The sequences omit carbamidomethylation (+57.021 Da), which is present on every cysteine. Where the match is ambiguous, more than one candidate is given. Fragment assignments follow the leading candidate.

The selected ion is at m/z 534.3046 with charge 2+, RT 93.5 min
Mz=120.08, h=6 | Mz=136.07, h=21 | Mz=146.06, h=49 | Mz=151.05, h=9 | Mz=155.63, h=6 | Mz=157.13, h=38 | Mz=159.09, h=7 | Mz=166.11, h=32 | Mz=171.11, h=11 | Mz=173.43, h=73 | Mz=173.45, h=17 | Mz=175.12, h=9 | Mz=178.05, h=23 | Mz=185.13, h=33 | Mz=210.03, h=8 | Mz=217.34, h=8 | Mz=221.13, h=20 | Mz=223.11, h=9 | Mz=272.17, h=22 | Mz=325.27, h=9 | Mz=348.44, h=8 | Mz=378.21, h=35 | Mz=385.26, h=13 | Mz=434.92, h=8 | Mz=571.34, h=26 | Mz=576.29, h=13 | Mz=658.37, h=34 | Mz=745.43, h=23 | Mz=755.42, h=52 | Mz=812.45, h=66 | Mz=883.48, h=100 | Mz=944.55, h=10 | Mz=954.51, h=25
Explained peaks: 175.12 [y1], 272.17 [y2], 385.26 [y3], 571.34 [y4], 658.37 [y5], 755.42 [y6], 378.21 [y6^2], 812.45 [y7], 883.48 [y8], 954.51 [y9], 185.13 [b2], 157.13 [a2], 159.09 [imm. W]
Peptide: LAAGPSWIPR
Estimated probability: 0.99
Chemical formula: C50H78N14O12
Theoretical neutral mass: 1066.5924 Da
Bonds covered: 9 of 9
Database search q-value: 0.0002
Source protein: Cytoplasmic dynein 2 intermediate chain 1 (Dync2i1, Q8C761)
Measured neutral mass: 1066.595 Da
Order not shown by the fragments: none

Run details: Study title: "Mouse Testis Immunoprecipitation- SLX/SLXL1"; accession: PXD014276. organism=Mus musculus. Experimental condition: material: testis lysate; treatment: SLX/SLXL1 antibody immunoprecipitation. Proteolysis was carried out with trypsin. Fragmentation was carried out by HCD.